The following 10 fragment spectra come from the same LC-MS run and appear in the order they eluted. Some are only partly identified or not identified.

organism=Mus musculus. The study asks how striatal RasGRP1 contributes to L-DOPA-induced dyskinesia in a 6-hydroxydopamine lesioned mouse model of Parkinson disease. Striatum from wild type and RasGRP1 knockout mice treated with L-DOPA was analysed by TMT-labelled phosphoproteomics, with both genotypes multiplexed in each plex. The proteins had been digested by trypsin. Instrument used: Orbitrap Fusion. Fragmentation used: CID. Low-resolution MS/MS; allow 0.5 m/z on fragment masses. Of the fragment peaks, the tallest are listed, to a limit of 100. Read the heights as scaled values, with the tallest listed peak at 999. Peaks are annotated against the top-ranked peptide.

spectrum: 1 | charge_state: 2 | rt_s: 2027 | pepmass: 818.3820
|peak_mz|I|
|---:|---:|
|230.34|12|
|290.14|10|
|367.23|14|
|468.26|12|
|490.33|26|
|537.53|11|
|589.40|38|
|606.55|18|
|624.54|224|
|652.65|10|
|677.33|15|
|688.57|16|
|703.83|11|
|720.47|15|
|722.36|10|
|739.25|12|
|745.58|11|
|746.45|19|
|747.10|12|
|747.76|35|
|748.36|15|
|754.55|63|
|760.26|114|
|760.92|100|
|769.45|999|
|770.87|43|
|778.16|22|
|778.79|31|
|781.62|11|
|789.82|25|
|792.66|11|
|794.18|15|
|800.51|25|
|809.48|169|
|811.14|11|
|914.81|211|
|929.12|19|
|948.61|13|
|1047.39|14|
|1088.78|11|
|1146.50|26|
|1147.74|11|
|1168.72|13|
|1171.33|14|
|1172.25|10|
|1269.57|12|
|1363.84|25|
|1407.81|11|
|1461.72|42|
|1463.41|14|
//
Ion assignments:
- y4, 490.33
- y5 +V, 589.40
- y8 +PEV, 914.81
- b8, 1146.50
- b11 +AED, 1461.72
- y7-NH3, 800.51
- b4-H3PO4, 624.54
- b11-H3PO4, 1363.84
- prec-H3PO4++, 769.45
- prec-H2O++, 809.48
Ranking:
1. (+229.16)-HTSS(+79.97)PEVVAEDR [0.85]
2. (+229.16)-HTS(+79.97)SPEVVAEDR [0.10]
The fragments leave the site open.
Modified residues: a TMT 6/10/11-plex tag on the N-terminus and phosphorylation on S4 | Matched intensity: 68% | Cleavages seen: 4 of 11

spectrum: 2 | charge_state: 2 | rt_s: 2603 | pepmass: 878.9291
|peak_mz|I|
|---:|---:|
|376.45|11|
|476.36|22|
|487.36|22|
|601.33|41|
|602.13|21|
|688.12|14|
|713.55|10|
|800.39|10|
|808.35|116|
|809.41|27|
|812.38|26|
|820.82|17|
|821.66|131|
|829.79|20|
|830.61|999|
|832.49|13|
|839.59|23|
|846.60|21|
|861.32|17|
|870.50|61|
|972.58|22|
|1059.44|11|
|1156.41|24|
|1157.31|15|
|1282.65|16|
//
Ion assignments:
- y3 +PQK(+229.16), 601.33
- b8, 1156.41
- b6-H3PO4, 800.39
- y3 isotope, 602.13
- b8 isotope, 1157.31
Ranking:
1. (+229.16)-STS(+79.97)QQGEEPQK(+229.16) [0.35]
2. (+229.16)-S(+79.97)TSQQGEEPQK(+229.16) [0.30]
3. (+229.16)-ST(+79.97)SQQGEEPQK(+229.16) [0.20]
The fragments leave the site open.

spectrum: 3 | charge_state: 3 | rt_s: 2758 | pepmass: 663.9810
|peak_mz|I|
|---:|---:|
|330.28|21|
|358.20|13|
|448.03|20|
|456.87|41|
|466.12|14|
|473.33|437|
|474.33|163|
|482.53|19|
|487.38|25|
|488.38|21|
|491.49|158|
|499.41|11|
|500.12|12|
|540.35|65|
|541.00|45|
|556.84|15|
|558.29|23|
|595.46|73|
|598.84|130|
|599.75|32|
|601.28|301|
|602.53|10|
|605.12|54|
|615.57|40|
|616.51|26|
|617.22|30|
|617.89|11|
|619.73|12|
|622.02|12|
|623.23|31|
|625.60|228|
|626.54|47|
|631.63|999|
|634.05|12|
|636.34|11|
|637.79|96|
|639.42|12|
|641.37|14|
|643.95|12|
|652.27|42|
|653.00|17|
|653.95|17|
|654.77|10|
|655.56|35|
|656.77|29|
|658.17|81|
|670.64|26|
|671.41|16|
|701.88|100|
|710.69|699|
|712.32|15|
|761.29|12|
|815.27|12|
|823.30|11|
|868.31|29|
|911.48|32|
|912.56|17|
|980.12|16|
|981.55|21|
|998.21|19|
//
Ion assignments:
- y2 +PK(+229.16), 473.33
- y5 +PC(+57.02)T(+79.97), 911.48
- b2 +(+229.16)-QE, 487.38
- b3 +A, 558.29
- y8-H3PO4++, 617.22
- b7-H3PO4, 981.55
- b7-H3PO4++, 491.49
- b10-H3PO4++, 710.69
- prec-H3PO4+++, 631.63
- prec-H2O+++, 658.17
- y2 isotope, 474.33
Ranking:
1. (+229.16)-QEATPRS(+79.97)PC(+57.02)T(+79.97)PK(+229.16) [0.90]
2. (+229.16)-QEAT(+79.97)PRSPC(+57.02)T(+79.97)PK(+229.16) [0.05]
The fragments leave the site open.
Modified residues: a TMT 6/10/11-plex tag on the N-terminus, phosphorylation on S7, carbamidomethylation on C9, phosphorylation on T10 and a TMT 6/10/11-plex tag on K12 | Matched intensity: 59% | Cleavages seen: 4 of 11

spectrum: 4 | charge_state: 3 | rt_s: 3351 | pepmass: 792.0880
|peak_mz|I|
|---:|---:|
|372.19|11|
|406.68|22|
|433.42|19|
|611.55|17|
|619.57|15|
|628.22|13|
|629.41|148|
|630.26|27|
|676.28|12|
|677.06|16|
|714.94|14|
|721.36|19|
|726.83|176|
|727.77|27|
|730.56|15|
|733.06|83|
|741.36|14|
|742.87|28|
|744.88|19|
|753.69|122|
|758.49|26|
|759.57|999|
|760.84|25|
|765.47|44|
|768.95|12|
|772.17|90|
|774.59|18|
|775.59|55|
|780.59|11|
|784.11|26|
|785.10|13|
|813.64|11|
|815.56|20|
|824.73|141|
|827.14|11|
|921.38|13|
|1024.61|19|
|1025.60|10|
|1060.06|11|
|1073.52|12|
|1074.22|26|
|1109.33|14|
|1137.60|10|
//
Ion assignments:
- y4, 629.41
- y11++, 733.06
- b3-H3PO4++, 406.68
- b10-H3PO4++, 824.73
- prec-H3PO4+++, 759.57
- y4 isotope, 630.26
Ranking:
1. (+229.16)-K(+229.16)RS(+79.97)PTENVNT(+79.97)PVGK(+229.16) [0.95]
Modified residues: a TMT 6/10/11-plex tag on the N-terminus, a TMT 6/10/11-plex tag on K1, phosphorylation on S3, phosphorylation on T10 and a TMT 6/10/11-plex tag on K14 | Matched intensity: 58% | Cleavages seen: 2 of 13

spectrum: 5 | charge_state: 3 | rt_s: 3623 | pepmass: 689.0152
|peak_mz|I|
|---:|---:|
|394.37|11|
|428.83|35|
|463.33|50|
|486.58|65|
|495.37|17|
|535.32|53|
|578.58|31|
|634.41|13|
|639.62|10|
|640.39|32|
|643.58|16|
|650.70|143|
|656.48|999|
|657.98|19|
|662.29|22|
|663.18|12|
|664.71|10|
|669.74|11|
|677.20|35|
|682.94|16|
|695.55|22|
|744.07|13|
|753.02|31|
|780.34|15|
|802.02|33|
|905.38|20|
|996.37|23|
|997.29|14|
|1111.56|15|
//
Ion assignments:
- y2 +SK(+229.16), 463.33
- y7, 996.37
- y8 +D, 1111.56
- b5++, 535.32
- b10++, 802.02
- b4-H3PO4++, 428.83
- b5-H3PO4++, 486.58
- b9-H3PO4++, 695.55
- b10-H3PO4++, 753.02
- prec-H3PO4+++, 656.48
- y7 isotope, 997.29
Ranking:
1. (+229.16)-K(+229.16)SLS(+79.97)DSESDDSK(+229.16) [0.75]
2. (+229.16)-K(+229.16)S(+79.97)LSDSESDDSK(+229.16) [0.25]
The fragments leave the site open.

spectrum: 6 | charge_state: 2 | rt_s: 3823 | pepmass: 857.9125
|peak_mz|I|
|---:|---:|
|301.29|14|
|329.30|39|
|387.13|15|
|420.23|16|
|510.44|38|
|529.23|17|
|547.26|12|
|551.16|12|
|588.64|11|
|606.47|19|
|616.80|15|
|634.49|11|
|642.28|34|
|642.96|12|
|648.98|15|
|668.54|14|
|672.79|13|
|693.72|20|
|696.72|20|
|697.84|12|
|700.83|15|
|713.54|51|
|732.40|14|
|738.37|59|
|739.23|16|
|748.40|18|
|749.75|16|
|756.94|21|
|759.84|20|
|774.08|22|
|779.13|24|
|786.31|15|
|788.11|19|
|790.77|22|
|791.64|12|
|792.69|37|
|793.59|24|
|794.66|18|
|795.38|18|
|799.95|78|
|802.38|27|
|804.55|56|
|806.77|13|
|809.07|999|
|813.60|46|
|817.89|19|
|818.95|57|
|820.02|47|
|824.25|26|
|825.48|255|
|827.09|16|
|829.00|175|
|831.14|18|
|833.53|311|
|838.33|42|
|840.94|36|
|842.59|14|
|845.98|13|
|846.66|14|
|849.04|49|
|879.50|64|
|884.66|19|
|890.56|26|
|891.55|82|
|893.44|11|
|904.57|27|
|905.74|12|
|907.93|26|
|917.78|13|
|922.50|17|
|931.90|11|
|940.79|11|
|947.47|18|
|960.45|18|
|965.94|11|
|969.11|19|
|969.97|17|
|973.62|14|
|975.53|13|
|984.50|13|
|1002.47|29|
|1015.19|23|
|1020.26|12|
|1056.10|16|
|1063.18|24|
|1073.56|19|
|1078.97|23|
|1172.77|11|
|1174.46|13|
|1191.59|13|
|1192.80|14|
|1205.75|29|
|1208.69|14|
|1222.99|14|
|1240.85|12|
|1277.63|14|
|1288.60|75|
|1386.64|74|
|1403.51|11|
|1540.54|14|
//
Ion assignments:
- y4, 510.44
- y6 +PM, 738.37
- y8 +PS(+79.97), 1002.47
- y12, 1386.64
- b1 +(+229.16)-V, 329.30
- b4 +PSE, 642.28
- b5 +A, 713.54
- b9, 1205.75
- y8-H3PO4, 904.57
- y9-H3PO4, 975.53
- y12-H3PO4, 1288.60
- b6-H2O, 792.69
- b7-H3PO4, 879.50
- prec-H3PO4++, 809.07
- prec-H2O++, 849.04
- y6 isotope, 739.23
- b6-H2O isotope, 793.59
- y8-H3PO4 isotope, 905.74
Ranking:
1. (+229.16)-VPSEAPS(+79.97)PMPTHR [0.99]
Modified residues: a TMT 6/10/11-plex tag on the N-terminus and phosphorylation on S7 | Matched intensity: 42% | Cleavages seen: 5 of 12

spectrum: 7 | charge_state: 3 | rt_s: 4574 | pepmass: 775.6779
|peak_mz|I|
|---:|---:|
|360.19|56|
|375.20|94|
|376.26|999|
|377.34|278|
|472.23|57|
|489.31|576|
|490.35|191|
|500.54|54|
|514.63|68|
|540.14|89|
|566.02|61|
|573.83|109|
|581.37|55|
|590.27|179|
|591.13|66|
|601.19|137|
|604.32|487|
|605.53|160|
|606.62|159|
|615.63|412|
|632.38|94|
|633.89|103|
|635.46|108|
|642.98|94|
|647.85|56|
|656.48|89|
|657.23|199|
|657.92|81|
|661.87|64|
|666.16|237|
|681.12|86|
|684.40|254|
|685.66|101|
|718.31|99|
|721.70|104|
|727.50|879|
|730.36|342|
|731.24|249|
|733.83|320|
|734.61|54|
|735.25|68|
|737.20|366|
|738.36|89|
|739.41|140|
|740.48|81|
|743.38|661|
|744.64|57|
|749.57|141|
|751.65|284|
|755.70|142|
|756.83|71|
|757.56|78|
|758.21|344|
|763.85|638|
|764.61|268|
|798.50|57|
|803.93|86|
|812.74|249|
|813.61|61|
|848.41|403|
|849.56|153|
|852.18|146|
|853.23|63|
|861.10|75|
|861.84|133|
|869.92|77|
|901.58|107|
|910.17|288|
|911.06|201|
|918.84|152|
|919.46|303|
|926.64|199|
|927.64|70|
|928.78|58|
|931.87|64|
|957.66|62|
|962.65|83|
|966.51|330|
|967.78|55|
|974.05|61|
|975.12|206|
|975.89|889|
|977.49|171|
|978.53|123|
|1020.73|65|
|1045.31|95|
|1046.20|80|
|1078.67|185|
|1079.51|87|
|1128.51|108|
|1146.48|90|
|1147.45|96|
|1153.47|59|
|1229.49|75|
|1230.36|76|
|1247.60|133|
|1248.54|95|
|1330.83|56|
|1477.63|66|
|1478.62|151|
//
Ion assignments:
- y1 +K(+229.16), 376.26
- y2 +L, 489.31
- y3 +D, 604.32
- y5 +DE, 848.41
- y6 +E, 977.49
- y7 +T, 1078.67
- y8++ +T, 590.27
- b7, 1045.31
- b8 +T, 1146.48
- b8++, 573.83
- b11 +TTE, 1477.63
- b11++, 739.41
- b14++ +DED, 918.84
- y2-NH3, 472.23
- y8-H2O++, 581.37
- b9-H2O, 1229.49
- b11-H2O++, 730.36
- b14-H3PO4++, 869.92
- b15-H3PO4++, 926.64
- b15-H2O++, 966.51
- prec-H3PO4+++, 743.38
- y1 isotope, 377.34
- y2 isotope, 490.35
- y5 isotope, 849.56
- y6 isotope, 978.53
- b7 isotope, 1046.20
- y7 isotope, 1079.51
Ranking:
1. (+229.16)-GS(+79.97)TESC(+57.02)NTTTEDEDLK(+229.16) [0.65]
2. (+229.16)-GST(+79.97)ESC(+57.02)NTTTEDEDLK(+229.16) [0.25]
3. (+229.16)-GSTES(+79.97)C(+57.02)NTTTEDEDLK(+229.16) [0.10]
The fragments leave the site open.

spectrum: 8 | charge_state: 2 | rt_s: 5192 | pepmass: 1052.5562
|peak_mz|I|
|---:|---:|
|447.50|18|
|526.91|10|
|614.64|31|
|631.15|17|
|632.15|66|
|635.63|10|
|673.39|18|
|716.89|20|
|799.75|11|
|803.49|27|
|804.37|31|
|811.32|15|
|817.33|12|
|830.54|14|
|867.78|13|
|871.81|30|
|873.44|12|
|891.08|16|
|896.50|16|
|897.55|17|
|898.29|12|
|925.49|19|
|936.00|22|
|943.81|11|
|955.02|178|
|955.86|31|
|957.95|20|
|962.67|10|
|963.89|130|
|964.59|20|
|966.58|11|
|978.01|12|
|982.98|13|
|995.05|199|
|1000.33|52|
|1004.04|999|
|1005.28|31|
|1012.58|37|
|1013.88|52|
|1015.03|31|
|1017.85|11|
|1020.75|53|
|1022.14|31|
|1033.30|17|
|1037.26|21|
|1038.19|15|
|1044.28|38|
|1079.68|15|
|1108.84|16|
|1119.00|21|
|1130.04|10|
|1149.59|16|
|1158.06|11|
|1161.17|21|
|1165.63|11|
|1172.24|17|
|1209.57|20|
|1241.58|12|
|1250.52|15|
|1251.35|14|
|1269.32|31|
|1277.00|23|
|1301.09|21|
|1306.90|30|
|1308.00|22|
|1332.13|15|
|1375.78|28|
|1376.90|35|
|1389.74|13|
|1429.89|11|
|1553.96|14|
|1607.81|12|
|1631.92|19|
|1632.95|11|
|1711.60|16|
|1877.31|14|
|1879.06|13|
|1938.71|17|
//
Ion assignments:
- b7, 1306.90
- y7-H3PO4, 896.50
- b5-H3PO4, 1012.58
- b8-H3PO4, 1375.78
- prec-H3PO4++, 1004.04
- b7 isotope, 1308.00
Ranking:
1. (+229.16)-NEK(+229.16)LS(+79.97)PVS(+79.97)PSAK(+229.16) [0.95]
2. (+229.16)-NEK(+229.16)LS(+79.97)PVSPS(+79.97)AK(+229.16) [0.05]
The fragments leave the site open.
Modified residues: a TMT 6/10/11-plex tag on the N-terminus, a TMT 6/10/11-plex tag on K3, phosphorylation on S5, phosphorylation on S8 and a TMT 6/10/11-plex tag on K12 | Matched intensity: 38% | Cleavages seen: 1 of 11

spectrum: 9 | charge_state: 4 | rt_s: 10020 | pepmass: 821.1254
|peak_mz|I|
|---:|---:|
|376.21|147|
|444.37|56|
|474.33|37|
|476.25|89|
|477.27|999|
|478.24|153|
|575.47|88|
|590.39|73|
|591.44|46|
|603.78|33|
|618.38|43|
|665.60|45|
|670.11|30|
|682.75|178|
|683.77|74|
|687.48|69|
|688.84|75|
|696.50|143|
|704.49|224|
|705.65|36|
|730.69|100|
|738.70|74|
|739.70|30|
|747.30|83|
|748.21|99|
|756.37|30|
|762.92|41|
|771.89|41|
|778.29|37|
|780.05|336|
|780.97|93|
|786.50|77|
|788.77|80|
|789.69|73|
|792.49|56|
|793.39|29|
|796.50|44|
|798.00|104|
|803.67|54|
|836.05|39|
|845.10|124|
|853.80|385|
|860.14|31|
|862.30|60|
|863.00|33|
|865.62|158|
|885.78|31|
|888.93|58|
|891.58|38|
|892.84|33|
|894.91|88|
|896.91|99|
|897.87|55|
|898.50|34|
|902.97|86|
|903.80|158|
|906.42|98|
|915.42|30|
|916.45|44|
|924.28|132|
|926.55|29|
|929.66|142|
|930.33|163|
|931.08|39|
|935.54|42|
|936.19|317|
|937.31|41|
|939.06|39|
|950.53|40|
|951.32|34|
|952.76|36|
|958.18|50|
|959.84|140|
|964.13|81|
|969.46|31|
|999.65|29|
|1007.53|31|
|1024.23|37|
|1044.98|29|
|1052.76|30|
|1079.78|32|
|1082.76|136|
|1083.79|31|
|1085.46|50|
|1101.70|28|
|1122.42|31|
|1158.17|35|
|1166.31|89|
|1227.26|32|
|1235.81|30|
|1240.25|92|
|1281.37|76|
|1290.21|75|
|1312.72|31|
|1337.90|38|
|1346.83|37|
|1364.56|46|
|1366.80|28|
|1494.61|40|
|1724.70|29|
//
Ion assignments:
- y1 +K(+229.16), 376.21
- y2 +T, 477.27
- y3 +I, 590.39
- y4 +N, 704.49
- y5 +V, 803.67
- y6 +F, 950.53
- y6++, 476.25
- y7 +E, 1079.78
- y10++ +PSQ, 696.50
- y11++ +S(+79.97), 780.05
- y13++ +TE, 894.91
- y14++ +E, 959.84
- b2 +(+229.16)-DV, 444.37
- b3 +M, 575.47
- b6 +SDE, 906.42
- b7 +T, 1007.53
- b10 +NNE, 1364.56
- b10++, 682.75
- b11++ +E, 747.30
- b12++ +T, 798.00
- b18++, 1166.31
- b19++ +F, 1240.25
- y5-NH3, 786.50
- b13-H2O++, 853.80
- b14-H3PO4++, 896.91
- y2 isotope, 478.24
- y4 isotope, 705.65
Ranking:
1. (+229.16)-DVMSDETNNEETES(+79.97)PSQEFVNITK(+229.16) [0.95]
Modified residues: a TMT 6/10/11-plex tag on the N-terminus, phosphorylation on S14 and a TMT 6/10/11-plex tag on K24 | Matched intensity: 48% | Cleavages seen: 16 of 23

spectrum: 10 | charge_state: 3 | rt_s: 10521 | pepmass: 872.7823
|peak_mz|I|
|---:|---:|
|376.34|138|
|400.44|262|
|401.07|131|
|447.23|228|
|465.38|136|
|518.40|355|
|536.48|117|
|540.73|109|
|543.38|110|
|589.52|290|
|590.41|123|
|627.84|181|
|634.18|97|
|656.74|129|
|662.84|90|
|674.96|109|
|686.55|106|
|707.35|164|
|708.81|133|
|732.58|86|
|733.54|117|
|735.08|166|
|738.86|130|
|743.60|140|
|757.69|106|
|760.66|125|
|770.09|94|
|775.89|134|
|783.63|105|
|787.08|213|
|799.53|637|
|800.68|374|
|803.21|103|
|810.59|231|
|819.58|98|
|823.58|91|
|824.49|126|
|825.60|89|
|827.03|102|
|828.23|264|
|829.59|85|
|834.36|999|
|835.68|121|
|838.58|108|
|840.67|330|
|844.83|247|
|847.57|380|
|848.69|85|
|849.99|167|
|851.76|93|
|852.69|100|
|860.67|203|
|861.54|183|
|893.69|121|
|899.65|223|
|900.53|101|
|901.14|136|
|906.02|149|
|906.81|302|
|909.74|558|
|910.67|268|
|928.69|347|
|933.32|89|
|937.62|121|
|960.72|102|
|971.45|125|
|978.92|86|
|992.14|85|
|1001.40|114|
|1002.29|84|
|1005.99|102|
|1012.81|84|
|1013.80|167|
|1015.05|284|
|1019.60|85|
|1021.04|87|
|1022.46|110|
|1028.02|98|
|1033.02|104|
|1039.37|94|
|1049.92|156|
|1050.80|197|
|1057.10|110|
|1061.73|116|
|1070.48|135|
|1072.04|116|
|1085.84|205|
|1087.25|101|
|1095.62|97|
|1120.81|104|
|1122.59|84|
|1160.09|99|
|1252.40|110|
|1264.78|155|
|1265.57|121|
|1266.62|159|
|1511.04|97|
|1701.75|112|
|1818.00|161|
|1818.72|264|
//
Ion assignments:
- y1 +K(+229.16), 376.34
- y2 +A, 447.23
- y3 +A, 518.40
- y4 +A, 589.52
- y6 +PL, 799.53
- y6++, 400.44
- y7 +E, 928.69
- y10++ +PTQ, 627.84
- y13++ +PTS(+79.97), 810.59
- y15++ +SS(+79.97), 937.62
- y18++ +VLS, 1087.25
- b3 +(+229.16)-TLV, 543.38
- b5 +LS, 743.60
- b14, 1818.00
- b14++, 909.74
- b18++, 1085.84
- b7-H3PO4, 899.65
- b14-H3PO4++, 860.67
- b19-H3PO4++, 1072.04
- y4 isotope, 590.41
- y6 isotope, 800.68
- b7-H3PO4 isotope, 900.53
Ranking:
1. (+229.16)-TLVLSSS(+79.97)PTS(+79.97)PTQEPLAAAK(+229.16) [0.55]
2. (+229.16)-TLVLSSSPT(+79.97)S(+79.97)PTQEPLAAAK(+229.16) [0.20]
3. (+229.16)-TLVLSSS(+79.97)PT(+79.97)SPTQEPLAAAK(+229.16) [0.05]
4. (+229.16)-TLVLSS(+79.97)SPTS(+79.97)PTQEPLAAAK(+229.16) [0.05]
The fragments leave the site open.